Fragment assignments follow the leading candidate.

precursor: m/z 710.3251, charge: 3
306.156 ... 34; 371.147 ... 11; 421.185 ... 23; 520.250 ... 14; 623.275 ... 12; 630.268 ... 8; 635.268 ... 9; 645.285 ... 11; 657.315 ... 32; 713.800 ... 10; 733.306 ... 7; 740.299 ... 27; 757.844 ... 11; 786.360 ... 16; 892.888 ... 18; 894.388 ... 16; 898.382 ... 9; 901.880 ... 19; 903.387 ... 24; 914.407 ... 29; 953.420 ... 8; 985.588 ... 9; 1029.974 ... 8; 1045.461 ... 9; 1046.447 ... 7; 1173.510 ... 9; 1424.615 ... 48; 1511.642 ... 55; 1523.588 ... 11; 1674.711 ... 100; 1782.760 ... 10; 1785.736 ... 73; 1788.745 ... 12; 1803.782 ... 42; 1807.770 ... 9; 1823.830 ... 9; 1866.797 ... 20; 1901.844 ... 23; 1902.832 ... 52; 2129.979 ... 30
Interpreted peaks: {"306.156": "y2", "421.185": "y3", "520.250": "y4", "657.315": "y5", "786.360": "y6", "914.407": "y7", "1045.461": "y8", "1173.510": "y9", "1424.615": "y11", "1511.642": "y12", "1674.711": "y13", "901.880": "y14(2+)", "1901.844": "y15", "1823.830": "b16", "635.268": "y10-H2O(2+)", "1785.736": "y14-NH3", "892.888": "y14-H2O(2+)", "1902.832": "y15 M+1"}
Hits:
* AGVVQYSHNQMQEHVDMR 0.99
PTMs: none | Chemical formula: C88H137N29O29S2 | Matched intensity: 65% | Bond coverage: 13 of 17 | From protein: Collagen alpha-1(VI) chain (Col6a1, Q04857) | Cleavage: one end was not made by the enzyme | Order not fixed by the main ion series: A1-V3, H8-N9, M17-R18

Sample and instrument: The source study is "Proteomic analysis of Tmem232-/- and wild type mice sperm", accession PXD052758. In terms of species, the sample is from Mus musculus. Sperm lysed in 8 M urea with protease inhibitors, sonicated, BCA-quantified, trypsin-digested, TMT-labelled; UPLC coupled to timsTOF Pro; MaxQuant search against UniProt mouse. Recorded for this sample: material: sperm from caudal epididymis; time: 8 weeks old; multiplexed genotypes: Tmem232 knockout and wild type. Proteins were cut into peptides with trypsin. The experiment used timsTOF Pro as its mass spectrometer. Where isotope peaks gave a fragment's charge, it was converted to its singly charged m/z.